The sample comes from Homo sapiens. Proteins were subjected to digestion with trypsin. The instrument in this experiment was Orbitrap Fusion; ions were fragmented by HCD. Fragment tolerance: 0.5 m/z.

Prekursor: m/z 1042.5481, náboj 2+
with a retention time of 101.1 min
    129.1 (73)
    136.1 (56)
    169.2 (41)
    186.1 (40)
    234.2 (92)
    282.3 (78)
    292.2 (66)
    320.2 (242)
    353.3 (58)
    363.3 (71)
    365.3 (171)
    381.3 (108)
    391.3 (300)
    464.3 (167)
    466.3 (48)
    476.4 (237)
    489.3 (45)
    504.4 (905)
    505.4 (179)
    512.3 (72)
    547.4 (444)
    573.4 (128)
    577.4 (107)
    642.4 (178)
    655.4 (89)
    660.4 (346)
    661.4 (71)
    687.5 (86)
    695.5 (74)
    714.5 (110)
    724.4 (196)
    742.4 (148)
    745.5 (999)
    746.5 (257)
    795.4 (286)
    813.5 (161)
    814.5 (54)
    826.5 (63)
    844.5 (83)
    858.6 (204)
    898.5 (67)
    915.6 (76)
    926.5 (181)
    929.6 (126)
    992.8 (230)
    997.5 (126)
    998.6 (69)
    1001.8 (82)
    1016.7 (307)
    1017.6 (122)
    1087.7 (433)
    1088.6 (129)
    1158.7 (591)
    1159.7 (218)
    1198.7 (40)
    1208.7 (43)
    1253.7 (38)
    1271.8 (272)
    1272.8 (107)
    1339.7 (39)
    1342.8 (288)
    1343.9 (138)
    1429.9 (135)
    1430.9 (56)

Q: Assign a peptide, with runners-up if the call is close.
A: {"RYAIC(triox)SALAASALPALVMSK": "90%"}

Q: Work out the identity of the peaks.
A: 745.5 y_7, 504.4 b_4, 1158.7 y_12, 1087.7 y_11, 1016.7 y_10, 391.3 b_3, 1342.8 y_14, 795.4 b_7-H2O, 1271.8 y_13, 746.5 y_7+i, 320.2 b_2, 476.4 a_4, 1159.7 y_12+i, 858.6 y_8, 724.4 b_6-H2O, 926.5 b_8, 505.4 b_4+i, 365.3 y_3, 464.3 y_4, 813.5 b_7, 742.4 b_6, 1343.9 y_14+i, 1429.9 y_15, 1088.6 y_11+i, 929.6 y_9, 997.5 b_9, 1017.6 y_10+i, 714.5 a_6, 577.4 y_5, 1272.8 y_13+i, 234.2 y_2, 655.4 b_5, 363.3 a_3, 898.5 a_8, 292.2 a_2, 136.1 Imm-Y, 1430.9 y_15+i, 814.5 b_7+i, 1208.7 b_12-H2O, 1198.7 a_12, 1339.7 b_13, 1253.7 y_13-H2O

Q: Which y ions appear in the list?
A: y2, y3, y4, y5, y7, y8, y9, y10, y11, y12, y13, y14 and y15.

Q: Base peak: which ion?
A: m/z 745.5, ion y_7, the last 7 residues (PALVMSK), charge 1+.